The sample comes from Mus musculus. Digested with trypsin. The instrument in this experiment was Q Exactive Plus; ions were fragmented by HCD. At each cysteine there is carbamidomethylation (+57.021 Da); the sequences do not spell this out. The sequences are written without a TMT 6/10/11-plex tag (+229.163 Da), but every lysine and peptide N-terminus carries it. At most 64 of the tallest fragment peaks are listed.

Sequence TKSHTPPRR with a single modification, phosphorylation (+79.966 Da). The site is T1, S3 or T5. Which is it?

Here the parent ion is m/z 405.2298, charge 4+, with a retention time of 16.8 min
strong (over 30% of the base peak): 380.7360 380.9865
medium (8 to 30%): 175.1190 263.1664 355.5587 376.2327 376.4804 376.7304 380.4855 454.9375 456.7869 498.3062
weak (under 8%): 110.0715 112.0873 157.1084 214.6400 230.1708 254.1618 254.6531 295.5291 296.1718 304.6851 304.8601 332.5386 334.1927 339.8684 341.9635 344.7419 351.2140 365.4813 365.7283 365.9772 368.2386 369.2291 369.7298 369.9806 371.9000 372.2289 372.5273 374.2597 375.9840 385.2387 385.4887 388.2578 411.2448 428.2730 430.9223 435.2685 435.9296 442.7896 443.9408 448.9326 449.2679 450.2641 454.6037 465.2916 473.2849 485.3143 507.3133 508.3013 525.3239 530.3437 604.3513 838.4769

The modification must be on T5, not on S3, to fit b(4)+++ at 304.8601, b(3)++ at 388.2578 and b(4)++ at 456.7869. When tested against b(2)++ at 344.7419, b(3)++ at 388.2578 and b(4)++ at 456.7869, the placement at T5 holds and the placement at T1 does not. Position of the modification: T5. Written out: TKSHT[+79.9663]PPRR.

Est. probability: 99%
Assigned peaks: 380.7360 = precursor-H3PO4++++; 380.9865 = precursor-H3PO4++++ isotope; 263.1664 = y(4)++; 498.3062 = b(5)-H3PO4++; 175.1190 = y(1); 456.7869 = b(4)++; 110.0715 = immonium H; 388.2578 = b(3)++; 304.6851 = y(5)-H3PO4++; 428.2730 = y(3); 411.2448 = y(3)-NH3; 230.1708 = tag ion; 112.0873 = immonium R-NH3; 508.3013 = y(4)-NH3; 254.6531 = y(4)-NH3++; 525.3239 = y(4); 254.1618 = int PR; 214.6400 = y(3)++; 507.3133 = y(4)-H2O; 157.1084 = y(1)-H2O; 344.7419 = b(2)++; 304.8601 = b(4)+++; 351.2140 = int PPR